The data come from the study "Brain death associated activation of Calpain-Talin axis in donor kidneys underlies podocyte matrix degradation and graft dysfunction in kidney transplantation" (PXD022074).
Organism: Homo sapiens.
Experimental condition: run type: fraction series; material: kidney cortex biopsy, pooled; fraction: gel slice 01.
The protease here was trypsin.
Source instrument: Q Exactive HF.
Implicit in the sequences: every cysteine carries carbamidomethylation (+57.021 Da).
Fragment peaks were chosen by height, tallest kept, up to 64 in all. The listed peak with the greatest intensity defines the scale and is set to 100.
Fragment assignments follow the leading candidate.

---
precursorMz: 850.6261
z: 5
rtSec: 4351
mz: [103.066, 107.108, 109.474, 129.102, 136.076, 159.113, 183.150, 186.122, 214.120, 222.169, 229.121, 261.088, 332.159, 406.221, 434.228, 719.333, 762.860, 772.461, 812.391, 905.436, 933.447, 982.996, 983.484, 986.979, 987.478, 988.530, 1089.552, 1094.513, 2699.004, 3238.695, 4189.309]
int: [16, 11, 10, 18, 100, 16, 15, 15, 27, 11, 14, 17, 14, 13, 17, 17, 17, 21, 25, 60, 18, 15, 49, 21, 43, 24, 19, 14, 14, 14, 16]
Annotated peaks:
434.228	y4
772.461	y7 +PLK
988.530	y9 +SE
762.860	y13++
812.391	y14++ +V
905.436	y16++ +SV
986.979	y17++ +Y
261.088	b2 +ME
933.447	b16++
982.996	b17++ +V
1089.552	b19++ +VN
129.102	y1-H2O
987.478	b9-H2O
186.122	int(KG)
214.120	int(VN)
136.076	Imm-Y
Possible identities:
  METSTVLKDLKPETEYVVNVYSVVEDEYSEPLKGTEK | 90%
Mods: none; Chemical formula: C188H298N42O67S; Monoisotopic mass: 4248.0923 Da; Precursor error: +0.4 ppm; Intensity explained: 65%; Bonds covered: 11 of 36; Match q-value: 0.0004